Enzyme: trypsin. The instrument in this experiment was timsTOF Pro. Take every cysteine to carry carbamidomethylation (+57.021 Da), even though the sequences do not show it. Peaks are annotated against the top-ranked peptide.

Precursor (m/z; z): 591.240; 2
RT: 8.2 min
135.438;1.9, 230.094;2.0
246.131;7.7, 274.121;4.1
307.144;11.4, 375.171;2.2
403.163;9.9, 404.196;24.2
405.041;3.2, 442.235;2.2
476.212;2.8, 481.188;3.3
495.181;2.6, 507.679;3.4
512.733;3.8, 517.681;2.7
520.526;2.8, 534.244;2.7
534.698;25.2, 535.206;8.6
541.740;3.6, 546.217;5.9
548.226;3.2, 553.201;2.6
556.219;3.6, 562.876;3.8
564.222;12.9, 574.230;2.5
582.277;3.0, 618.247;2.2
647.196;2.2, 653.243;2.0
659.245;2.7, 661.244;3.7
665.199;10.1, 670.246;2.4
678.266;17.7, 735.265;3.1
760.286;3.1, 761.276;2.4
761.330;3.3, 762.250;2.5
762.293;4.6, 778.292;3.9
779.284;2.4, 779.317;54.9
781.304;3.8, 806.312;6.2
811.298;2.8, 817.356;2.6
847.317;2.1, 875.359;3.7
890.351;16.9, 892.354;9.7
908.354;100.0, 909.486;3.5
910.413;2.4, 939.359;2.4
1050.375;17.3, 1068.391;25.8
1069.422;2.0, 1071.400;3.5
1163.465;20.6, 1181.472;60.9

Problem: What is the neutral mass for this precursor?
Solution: 1180.465 Da, i.e. (m/z − 1.00728) × 2.

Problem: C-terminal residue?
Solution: K, lysine.

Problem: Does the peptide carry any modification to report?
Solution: No.

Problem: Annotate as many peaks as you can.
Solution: {"a2+": 246.131, "b2+": 274.121, "y2+": 307.144, "a3+": 375.171, "b3+": 403.163, "y3+": 404.196, "y8++": 534.698, "y4-H2O+": 546.217, "y4+": 564.222, "b5+": 618.247, "y5-NH3+": 661.244, "y5+": 678.266, "b6-H2O+": 760.286, "y6-NH3+": 762.293, "b6+": 778.292, "y6+": 779.317, "y7-H2O+": 890.351, "y7+": 908.354, "y8-H2O+": 1050.375, "y8+": 1068.391, "precursor+": 1181.472}

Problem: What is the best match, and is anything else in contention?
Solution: LCETNCPCK (almost certain)

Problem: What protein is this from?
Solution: alpha-N-acetylgalactosaminide alpha-2,6-sialyltransferase (LOC110488217, A0A8C7VIS4, Oncorhynchus mykiss), residues 49 to 57; it is shared, with other genes numbering 1.

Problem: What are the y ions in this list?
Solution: y2, y3, y4, y5, y6, y7 and y8.